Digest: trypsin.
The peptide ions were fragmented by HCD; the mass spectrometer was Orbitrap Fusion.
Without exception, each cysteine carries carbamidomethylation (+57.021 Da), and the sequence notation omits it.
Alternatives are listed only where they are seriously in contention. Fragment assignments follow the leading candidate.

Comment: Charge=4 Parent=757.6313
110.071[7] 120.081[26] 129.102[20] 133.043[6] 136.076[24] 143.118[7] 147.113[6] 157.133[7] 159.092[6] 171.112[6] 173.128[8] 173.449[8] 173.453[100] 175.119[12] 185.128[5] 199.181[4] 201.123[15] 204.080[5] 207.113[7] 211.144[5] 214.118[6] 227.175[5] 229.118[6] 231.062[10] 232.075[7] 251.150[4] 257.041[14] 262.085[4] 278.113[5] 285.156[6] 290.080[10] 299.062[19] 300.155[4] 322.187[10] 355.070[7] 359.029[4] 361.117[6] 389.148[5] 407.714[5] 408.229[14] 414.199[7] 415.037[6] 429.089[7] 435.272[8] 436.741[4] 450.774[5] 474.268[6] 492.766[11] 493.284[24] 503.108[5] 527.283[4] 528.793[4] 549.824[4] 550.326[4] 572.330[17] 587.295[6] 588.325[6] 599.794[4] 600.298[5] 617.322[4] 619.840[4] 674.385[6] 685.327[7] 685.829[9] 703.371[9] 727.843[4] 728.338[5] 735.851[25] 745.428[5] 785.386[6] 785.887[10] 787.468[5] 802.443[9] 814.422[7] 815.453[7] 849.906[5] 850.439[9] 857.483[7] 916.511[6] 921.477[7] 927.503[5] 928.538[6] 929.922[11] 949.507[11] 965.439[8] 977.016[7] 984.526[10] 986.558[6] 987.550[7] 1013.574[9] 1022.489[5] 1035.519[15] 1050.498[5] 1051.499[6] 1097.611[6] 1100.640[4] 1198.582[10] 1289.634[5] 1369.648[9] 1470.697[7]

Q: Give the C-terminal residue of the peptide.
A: Arginine, symbol R.

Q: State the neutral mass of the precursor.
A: 3026.496 Da [(m/z − 1.00728) × 4].

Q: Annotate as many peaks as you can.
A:
ion	m/z
y1 +R	175.119
y2 +F	322.187
y3 +I	435.272
y4 +H	572.330
y5 +M	703.371
y6 +F	850.439
y7 +A	921.477
y8 +N	1035.519
y9 +Y	1198.582
y9++	599.794
y11 +GN	1369.648
y11++	685.327
y12 +T	1470.697
y12++	735.851
y13++ +V	785.386
y14++ +E	849.906
y15++ +C	929.922
y16++ +A	965.439
y18++ +GL	1050.498
b2 +LH	251.150
b5 +SHL	588.325
b7 +LN	815.453
b7++	408.229
b8 +I	928.538
b9++ +G	493.284
b10++ +L	549.824
b4-H2O++	229.118
int(NIG)	285.156
int(ACE)	361.117
int(CEV)	389.148
Imm-H	110.071
Imm-F	120.081
Imm-C(cam)	133.043
Imm-Y	136.076
b10++ 13C	550.326
y9++ 13C	600.298
y11++ 13C	685.829
y13++ 13C	785.887

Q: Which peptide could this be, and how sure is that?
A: LHSHLLNIGLACEVTGNYNAFMHIFR
Probability correct: 99%